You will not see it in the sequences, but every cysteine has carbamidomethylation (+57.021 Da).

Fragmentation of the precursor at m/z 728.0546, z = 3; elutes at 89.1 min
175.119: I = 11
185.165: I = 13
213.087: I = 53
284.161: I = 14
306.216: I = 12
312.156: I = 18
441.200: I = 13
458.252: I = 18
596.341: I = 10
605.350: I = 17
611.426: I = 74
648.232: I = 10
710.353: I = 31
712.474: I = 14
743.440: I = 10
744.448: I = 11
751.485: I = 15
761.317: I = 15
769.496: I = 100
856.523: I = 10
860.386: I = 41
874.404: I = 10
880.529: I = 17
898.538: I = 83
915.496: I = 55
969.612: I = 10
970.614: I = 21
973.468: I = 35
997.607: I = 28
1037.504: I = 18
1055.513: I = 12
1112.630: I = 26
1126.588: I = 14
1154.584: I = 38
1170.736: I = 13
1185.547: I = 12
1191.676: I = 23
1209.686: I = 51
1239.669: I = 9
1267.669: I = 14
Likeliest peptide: LVDQQM[Oxidation]ELPDVEGTPLLIR
Posterior probability: 99%
Error: +3.1 ppm | Explained intensity: 67% | Cleavages seen: 9 of 18 | Species: Toxoplasma gondii | Measured neutral mass: 2181.142 Da
Ion assignments:
mz,ion
769.496,y7
898.538,y8
611.426,y5
213.087,PD internal
1209.686,y11
860.386,b7
973.468,b8
997.607,y9
1112.630,y10
1191.676,y11-H2O
312.156,PDV internal
880.529,y8-H2O
605.350,y11 2+
751.485,y7-H2O
712.474,y6
185.165,a2
441.200,PDVE internal
1185.547,b10
306.216,y5 2+
175.119,y1
596.341,y11-H2O 2+

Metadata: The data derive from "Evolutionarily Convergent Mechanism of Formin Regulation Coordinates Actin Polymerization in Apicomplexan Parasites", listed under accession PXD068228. The sample material stems from Toxoplasma gondii ME49. Conditions of this sample: strain: ME49; extract: in-gel tryptic digest. Enzyme: trypsin. The instrument in this experiment was Orbitrap Eclipse.